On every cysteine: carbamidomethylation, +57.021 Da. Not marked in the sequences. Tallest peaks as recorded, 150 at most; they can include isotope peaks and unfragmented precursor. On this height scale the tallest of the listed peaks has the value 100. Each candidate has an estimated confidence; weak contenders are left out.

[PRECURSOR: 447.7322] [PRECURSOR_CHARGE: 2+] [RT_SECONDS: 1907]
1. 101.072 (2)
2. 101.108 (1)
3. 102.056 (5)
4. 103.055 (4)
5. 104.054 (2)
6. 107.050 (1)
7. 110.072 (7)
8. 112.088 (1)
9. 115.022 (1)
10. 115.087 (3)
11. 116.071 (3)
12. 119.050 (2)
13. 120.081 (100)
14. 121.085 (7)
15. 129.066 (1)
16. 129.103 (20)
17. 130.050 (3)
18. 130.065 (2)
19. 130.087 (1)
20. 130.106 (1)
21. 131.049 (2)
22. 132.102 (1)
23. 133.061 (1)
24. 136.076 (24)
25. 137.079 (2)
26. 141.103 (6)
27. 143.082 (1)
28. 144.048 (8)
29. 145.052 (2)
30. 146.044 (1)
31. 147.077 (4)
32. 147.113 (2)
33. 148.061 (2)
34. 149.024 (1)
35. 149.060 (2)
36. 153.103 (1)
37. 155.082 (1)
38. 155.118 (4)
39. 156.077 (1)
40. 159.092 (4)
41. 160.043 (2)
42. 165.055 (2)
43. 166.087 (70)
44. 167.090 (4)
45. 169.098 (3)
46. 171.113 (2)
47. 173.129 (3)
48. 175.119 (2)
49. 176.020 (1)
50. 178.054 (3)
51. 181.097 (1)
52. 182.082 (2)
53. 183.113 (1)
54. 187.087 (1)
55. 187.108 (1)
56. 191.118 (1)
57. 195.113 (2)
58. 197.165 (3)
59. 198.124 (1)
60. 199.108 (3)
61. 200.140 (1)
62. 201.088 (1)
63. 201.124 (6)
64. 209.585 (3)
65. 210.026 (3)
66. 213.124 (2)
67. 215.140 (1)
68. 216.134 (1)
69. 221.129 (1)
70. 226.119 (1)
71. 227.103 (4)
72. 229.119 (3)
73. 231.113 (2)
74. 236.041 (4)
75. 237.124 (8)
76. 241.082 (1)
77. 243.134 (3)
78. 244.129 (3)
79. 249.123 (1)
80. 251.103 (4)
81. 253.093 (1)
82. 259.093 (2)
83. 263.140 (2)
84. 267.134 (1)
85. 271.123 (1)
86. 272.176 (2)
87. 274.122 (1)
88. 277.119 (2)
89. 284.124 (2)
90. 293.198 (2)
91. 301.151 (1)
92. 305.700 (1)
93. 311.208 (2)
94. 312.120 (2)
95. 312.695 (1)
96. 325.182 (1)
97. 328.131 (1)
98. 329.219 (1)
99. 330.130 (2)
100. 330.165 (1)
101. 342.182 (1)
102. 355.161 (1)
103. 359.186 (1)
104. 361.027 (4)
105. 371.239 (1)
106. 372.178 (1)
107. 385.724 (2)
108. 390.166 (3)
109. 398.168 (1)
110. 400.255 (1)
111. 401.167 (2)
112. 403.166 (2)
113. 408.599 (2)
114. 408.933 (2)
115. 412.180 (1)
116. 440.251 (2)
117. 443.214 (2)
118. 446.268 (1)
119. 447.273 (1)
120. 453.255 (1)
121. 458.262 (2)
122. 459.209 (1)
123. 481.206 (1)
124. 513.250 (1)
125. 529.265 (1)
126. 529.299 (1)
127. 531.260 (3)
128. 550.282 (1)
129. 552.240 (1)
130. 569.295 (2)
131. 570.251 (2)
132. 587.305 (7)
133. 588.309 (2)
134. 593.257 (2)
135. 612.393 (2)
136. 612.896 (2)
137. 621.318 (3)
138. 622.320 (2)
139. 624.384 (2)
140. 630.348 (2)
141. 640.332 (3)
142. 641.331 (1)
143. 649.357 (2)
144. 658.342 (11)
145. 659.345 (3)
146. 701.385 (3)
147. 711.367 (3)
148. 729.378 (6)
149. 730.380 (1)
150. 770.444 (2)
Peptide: KSLEEAAF, 99%
Formula: C40H63N9O14
Matched intensity: 53%
Bonds covered: 6 of 7
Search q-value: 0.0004
Precursor neutral mass: 893.450 Da
Annotation: imm F = 120.08 | y1+ = 166.09 | b6+ = 658.34 | y2+ = 237.12 | b5+ = 587.31 | imm F M+1 = 121.09 | b7+ = 729.38 | internal-SL = 201.12 | imm E = 102.06 | y1+ M+1 = 167.09 | b2-NH3+ = 199.11 | b6-H2O+ = 640.33 | internal-AA-CO = 115.09 | internal-SL-CO = 173.13 | internal-LE = 243.13 | b6+ M+1 = 659.35 | b7-H2O+ = 711.37 | a7+ = 701.39 | internal-EEA = 330.13 | a6+ = 630.35 | b4+ = 458.26 | b5-H2O+ = 569.30 | internal-EE = 259.09 | b3-H2O+ = 311.21 | b5+ M+1 = 588.31 | internal-EEA-H2O = 312.12 | b4-H2O+ = 440.25 | internal-LEEA = 443.21 | internal-EEAA = 401.17 | internal-SL-H2O = 183.11 | internal-LE-CO = 215.14 | b2-H2O+ = 198.12 | internal-LEE = 372.18 | internal-EA = 201.09 | b7+ M+1 = 730.38 | internal-SLEE = 459.21 | b2+ = 216.13 | b6-H2O+ M+1 = 641.33 | b3+ = 329.22 | internal-AA = 143.08 | internal-SLE = 330.17 | internal-EE-H2O = 241.08 | a1+ = 101.11

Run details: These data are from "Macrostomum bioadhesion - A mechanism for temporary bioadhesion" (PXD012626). Organism of origin: Macrostomum lignano. The sample: strain: DV1; material: tail tissue; extract: deglycosylated. Digestion protease: Lys-N. Spectra were recorded on Q Exactive using HCD fragmentation.